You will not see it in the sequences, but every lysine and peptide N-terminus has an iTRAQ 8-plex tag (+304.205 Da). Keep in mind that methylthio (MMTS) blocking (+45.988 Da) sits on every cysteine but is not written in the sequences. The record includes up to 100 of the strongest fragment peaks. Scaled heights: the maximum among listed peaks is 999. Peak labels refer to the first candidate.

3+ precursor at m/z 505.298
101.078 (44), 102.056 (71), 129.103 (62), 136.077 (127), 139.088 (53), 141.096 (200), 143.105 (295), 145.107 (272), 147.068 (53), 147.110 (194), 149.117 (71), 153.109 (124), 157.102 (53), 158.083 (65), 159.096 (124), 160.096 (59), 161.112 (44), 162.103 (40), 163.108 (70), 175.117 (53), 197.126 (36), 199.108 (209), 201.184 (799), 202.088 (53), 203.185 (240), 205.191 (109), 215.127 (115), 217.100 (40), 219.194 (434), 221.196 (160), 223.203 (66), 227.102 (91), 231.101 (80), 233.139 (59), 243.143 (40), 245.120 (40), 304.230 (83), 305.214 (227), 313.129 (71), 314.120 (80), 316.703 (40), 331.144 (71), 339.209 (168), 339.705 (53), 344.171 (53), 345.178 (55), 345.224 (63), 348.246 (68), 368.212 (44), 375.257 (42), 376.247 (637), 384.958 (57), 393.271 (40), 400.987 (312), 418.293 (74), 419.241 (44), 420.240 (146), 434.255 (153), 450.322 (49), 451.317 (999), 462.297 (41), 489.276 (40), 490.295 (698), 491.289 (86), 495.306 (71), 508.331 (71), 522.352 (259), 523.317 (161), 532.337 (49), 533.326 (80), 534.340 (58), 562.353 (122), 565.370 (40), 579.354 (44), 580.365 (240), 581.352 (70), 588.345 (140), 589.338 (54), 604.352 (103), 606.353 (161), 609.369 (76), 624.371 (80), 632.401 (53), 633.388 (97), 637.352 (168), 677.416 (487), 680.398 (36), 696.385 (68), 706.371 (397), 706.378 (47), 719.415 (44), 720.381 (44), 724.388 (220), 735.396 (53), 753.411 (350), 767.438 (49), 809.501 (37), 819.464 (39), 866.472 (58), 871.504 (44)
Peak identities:
451.317 → y1 +K
580.365 → y2 +E
677.416 → y3 +P
339.209 → y3^2
376.247 → b1 +A
490.295 → b2 +N
637.352 → b3 +F
724.388 → b4 +S
562.353 → y2-H2O
706.378 → b4-H2O
819.464 → b5-H2O
462.297 → a2
609.369 → a3
102.056 → immonium E
305.214 → whole tag
Top candidate: ANFSLPEK, probability 0.99
Mods: only the fixed ones | Explained intensity: 32% | Bonds covered: 7 of 7 | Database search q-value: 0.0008 | Taxon: Homo sapiens | Neutral mass: 1512.872 Da

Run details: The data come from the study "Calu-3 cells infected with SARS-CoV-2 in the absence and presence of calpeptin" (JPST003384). The sample is from Homo sapiens. The sample: strain: Calu-3; material: cells. Peptides were generated by digestion with trypsin. Data acquired on TripleTOF 5600.